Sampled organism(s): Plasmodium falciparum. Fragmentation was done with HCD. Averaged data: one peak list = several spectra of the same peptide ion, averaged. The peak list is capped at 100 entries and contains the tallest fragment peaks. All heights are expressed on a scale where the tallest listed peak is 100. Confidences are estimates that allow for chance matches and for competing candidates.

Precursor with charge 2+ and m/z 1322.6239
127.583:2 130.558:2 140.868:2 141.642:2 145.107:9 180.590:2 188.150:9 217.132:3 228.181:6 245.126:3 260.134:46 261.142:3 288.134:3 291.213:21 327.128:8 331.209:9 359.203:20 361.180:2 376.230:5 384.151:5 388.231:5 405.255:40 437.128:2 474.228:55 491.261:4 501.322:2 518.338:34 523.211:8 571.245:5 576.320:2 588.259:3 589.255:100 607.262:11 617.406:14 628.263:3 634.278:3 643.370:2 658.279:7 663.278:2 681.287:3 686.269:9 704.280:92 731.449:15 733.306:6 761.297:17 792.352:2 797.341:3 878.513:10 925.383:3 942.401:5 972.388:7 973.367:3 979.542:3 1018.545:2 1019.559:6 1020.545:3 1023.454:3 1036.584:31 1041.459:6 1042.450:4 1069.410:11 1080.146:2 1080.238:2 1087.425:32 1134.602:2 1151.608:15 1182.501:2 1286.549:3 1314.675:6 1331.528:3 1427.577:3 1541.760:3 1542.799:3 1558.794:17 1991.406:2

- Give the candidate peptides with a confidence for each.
  - (itraq4)-DVDDNGPNDPFYDGTFNVLNK(itraq4) - very strong, 99%

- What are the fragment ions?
  145.107 (whole tag), 217.132 (internal-PF-28), 245.126 (internal-PF), 260.134 (b1), 261.142 (b1 13C), 291.213 (y1), 327.128 (internal-PND), 331.209 (a2), 359.203 (b2), 361.180 (internal-FNV), 384.151 (internal-DNGP), 388.231 (y2-17), 405.255 (y2), 474.228 (b3), 518.338 (y3), 523.211 (internal-DPFY), 571.245 (b4-18), 589.255 (b4), 617.406 (y4), 681.287 (internal-PFYDGT), 686.269 (b5-17), 731.449 (y5), 878.513 (y6), 1019.559 (y8-17), 1036.584 (y8), 1069.410 (b9-17), 1151.608 (y9), 1314.675 (y10), 1541.760 (y12-17), 1558.794 (y12)

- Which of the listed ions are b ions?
  b1, b2, b3 and b4.

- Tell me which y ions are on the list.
  y1, y2, y3, y4, y5, y6, y8, y9, y10 and y12.

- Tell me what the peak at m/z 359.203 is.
  Identity of m/z 359.203: b2 - the first 2 residues (DV), charge 1+.